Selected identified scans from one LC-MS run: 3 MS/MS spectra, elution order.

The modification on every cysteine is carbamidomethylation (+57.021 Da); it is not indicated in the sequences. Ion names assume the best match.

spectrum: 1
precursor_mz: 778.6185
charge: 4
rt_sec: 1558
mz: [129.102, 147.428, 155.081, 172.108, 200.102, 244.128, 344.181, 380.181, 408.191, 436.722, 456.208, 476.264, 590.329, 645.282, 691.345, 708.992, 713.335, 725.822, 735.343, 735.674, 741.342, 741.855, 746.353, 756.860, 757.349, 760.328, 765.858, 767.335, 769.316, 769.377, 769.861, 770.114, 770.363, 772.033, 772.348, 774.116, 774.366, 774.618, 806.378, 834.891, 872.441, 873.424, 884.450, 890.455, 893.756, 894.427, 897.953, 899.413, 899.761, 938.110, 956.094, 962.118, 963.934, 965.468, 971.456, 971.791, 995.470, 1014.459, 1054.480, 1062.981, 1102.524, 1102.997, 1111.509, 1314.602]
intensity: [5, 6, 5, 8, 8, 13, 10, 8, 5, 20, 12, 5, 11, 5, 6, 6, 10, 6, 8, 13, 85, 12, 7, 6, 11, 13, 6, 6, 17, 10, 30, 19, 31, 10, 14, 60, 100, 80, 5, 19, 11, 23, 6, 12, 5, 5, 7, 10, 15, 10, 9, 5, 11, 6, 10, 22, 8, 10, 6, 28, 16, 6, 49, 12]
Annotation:
m/z 408.19: y3
m/z 741.86: y13(2+)
m/z 806.38: y14(2+)
m/z 834.89: y15(2+)
m/z 899.41: y16(2+)
m/z 963.93: y17(2+)
m/z 1014.46: y18(2+)
m/z 1062.98: y19(2+)
m/z 708.99: y19(3+)
m/z 1111.51: y20(2+)
m/z 741.34: y20(3+)
m/z 899.76: y24(3+)
m/z 971.46: y26(3+)
m/z 200.10: b2
m/z 890.46: b8
m/z 129.10: y1-H2O
m/z 1054.48: y19-NH3(2+)
m/z 1103.00: y20-NH3(2+)
m/z 380.18: b7-H2O(2+)
m/z 872.44: b8-H2O
m/z 873.42: b8-NH3
m/z 436.72: b8-H2O(2+)
m/z 713.34: b13-H2O(2+)
m/z 172.11: a2
m/z 774.12: parent-H2O(4+)
m/z 774.37: parent-NH3(4+)
m/z 476.26: PQHL internal
m/z 774.62: parent-NH3(4+) M+1
m/z 971.79: y26(3+) M+1
Suggested sequence: QATNPQHLPPTEEGETSEDSSNKLICTK
How sure: 0.90
Elemental formula: C128H207N37O51S
Backbone bonds with an ion: 11 of 27
Residues whose order the peaks leave open: Q1-A2, T3-N4, P5-L8, T16-I25, C26-K28

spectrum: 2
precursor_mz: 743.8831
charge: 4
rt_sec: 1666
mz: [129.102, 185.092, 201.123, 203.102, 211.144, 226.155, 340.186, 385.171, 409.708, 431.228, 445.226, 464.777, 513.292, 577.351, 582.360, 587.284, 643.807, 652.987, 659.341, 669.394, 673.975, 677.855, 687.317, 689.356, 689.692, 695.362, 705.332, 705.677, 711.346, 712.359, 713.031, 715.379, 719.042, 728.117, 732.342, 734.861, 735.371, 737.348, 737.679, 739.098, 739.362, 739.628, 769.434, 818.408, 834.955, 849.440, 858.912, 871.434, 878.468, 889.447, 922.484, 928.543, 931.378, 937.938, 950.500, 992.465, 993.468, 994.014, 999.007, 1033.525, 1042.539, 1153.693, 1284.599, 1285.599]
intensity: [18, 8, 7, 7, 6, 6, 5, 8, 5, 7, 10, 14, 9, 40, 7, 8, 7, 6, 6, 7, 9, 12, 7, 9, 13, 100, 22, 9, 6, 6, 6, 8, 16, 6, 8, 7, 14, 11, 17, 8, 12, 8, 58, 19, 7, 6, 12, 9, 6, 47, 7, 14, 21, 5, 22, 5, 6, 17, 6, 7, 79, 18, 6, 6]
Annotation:
m/z 928.54: y9
m/z 464.78: y9(2+)
m/z 1153.69: y11
m/z 577.35: y11(2+)
m/z 769.43: y15(2+)
m/z 513.29: y15(3+)
m/z 834.96: y16(2+)
m/z 878.47: y17(2+)
m/z 950.50: y19(2+)
m/z 994.01: y20(2+)
m/z 1042.54: y21(2+)
m/z 695.36: y21(3+)
m/z 719.04: y22(3+)
m/z 818.41: b8
m/z 409.71: b8(2+)
m/z 889.45: b9
m/z 445.23: b9(2+)
m/z 129.10: y1-H2O
m/z 1033.53: y21-H2O(2+)
m/z 687.32: b7-H2O
m/z 871.43: b9-H2O
m/z 643.81: b14-H2O(2+)
m/z 739.63: parent-NH3(4+)
m/z 185.09: PS internal
m/z 201.12: SL internal
m/z 226.16: KP internal
m/z 385.17: PTAD internal
m/z 587.28: PSMSLA internal
Suggested sequence: SSKPSMSLAPSGSSMPTADPKPPASLKSTK
How sure: 0.90
Elemental formula: C126H214N34O44S2
Backbone bonds with an ion: 9 of 29
Residues whose order the peaks leave open: S1-L8, G12-S13, P16-D19, P20-K21, P22-K30

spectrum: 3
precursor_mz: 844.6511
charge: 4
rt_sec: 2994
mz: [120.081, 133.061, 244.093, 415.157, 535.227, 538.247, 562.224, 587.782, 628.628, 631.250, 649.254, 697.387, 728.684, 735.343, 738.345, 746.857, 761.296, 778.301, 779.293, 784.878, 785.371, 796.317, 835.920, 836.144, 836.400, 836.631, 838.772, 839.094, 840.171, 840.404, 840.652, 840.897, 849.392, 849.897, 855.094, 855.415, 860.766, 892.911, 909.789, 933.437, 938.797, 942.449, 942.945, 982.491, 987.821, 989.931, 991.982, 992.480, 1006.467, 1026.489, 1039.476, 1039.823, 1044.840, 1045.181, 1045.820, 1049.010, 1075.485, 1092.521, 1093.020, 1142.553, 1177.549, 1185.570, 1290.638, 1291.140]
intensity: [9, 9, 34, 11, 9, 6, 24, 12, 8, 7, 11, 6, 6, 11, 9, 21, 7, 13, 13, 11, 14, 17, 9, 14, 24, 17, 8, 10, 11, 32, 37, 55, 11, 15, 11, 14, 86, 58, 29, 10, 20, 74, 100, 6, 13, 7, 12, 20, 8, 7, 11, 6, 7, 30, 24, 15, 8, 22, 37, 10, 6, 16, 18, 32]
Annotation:
m/z 735.34: y12(2+)
m/z 784.88: y13(2+)
m/z 849.39: y14(2+)
m/z 892.91: y15(2+)
m/z 942.45: y16(2+)
m/z 628.63: y16(3+)
m/z 991.98: y17(2+)
m/z 1049.01: y18(2+)
m/z 1092.52: y19(2+)
m/z 728.68: y19(3+)
m/z 1185.57: y21(2+)
m/z 1290.64: y23(2+)
m/z 860.77: y23(3+)
m/z 909.79: y24(3+)
m/z 938.80: y25(3+)
m/z 987.82: y26(3+)
m/z 1044.84: y28(3+)
m/z 244.09: b2
m/z 415.16: b4
m/z 562.22: b5
m/z 649.25: b6
m/z 796.32: b7
m/z 1006.47: b9
m/z 840.90: y14-NH3(2+)
m/z 933.44: y16-H2O(2+)
m/z 631.25: b6-H2O
m/z 779.29: b7-NH3
m/z 1075.49: b10-H2O
m/z 840.40: parent-NH3(4+)
m/z 120.08: imm(F)
m/z 840.65: parent-NH3(4+) M+1
m/z 849.90: y14(2+) M+1
m/z 942.95: y16(2+) M+1
m/z 992.48: y17(2+) M+1
m/z 1093.02: y19(2+) M+1
m/z 1291.14: y23(2+) M+1
Suggested sequence: DQGNFSFPISVSNVVSEVENQNHSEEKAQR
How sure: 0.90
Elemental formula: C142H219N43O53
Backbone bonds with an ion: 14 of 29
Residues whose order the peaks leave open: D1-Q2, G3-N4, P8-I9, S10-V11, E19-R30

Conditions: Sample conditions: run type: standard. The method of fragmentation was HCD. Sample: chemically synthesised peptides.